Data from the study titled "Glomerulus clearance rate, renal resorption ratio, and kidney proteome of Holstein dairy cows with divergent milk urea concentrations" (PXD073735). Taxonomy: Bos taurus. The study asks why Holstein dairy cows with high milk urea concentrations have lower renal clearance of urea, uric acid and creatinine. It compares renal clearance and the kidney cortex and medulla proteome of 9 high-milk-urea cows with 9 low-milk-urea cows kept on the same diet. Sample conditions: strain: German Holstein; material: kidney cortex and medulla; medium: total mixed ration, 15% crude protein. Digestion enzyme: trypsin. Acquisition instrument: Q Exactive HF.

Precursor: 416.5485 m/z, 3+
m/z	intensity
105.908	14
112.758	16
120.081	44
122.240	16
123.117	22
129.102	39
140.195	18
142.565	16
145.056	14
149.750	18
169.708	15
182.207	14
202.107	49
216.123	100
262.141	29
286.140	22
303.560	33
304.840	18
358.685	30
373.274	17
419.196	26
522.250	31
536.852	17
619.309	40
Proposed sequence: VFDGIPPPYDK, probability 99%
Mods: none
Formula: C60H86N12O17
Calculated mass: 1246.6234 Da
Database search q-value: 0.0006
Observed mass: 1246.624 Da
Fragment matches: immonium F (120.081), y_1-H2O (129.102), y_2 (262.141), internal DGI (286.140), y_6++ (358.685), b_4 (419.196), y_4 (522.250), y_5 (619.309)